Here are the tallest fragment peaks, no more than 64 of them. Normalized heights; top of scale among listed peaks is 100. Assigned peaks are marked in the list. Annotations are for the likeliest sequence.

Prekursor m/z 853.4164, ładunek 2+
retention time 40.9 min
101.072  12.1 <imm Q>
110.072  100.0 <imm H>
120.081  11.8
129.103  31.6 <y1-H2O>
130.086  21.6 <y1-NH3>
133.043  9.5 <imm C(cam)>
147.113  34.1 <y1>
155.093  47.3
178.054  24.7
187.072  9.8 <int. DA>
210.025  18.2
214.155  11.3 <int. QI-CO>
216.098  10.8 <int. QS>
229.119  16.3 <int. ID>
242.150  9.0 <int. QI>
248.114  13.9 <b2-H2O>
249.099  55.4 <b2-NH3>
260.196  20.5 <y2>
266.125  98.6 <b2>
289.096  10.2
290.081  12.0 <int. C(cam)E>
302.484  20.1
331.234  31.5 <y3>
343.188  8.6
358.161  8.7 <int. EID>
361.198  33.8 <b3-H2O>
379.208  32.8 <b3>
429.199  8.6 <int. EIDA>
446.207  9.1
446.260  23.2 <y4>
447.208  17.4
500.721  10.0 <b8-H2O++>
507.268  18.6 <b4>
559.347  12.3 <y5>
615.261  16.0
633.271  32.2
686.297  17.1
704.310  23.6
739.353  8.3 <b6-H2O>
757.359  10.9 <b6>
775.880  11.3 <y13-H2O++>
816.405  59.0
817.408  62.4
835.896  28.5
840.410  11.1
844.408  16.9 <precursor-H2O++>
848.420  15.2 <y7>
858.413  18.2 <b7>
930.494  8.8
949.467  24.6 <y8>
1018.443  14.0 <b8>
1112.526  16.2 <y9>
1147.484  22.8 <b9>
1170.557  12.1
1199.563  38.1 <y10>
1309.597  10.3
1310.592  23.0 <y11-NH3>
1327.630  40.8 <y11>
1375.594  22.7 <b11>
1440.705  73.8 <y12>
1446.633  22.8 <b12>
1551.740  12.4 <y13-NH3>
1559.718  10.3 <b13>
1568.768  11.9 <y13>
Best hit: HQIQSYTC(cam)EIDALK (high)
Precursor error: +2.4 ppm; Matched intensity: 70%; Cleavages seen: 13 of 13; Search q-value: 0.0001; Species: Homo sapiens; Order not fixed by the main ion series: none

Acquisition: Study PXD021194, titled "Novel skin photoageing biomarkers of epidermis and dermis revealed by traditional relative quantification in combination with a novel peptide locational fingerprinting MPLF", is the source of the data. Species: Homo sapiens. Peptides were generated by digestion with trypsin. Acquisition instrument: Q Exactive.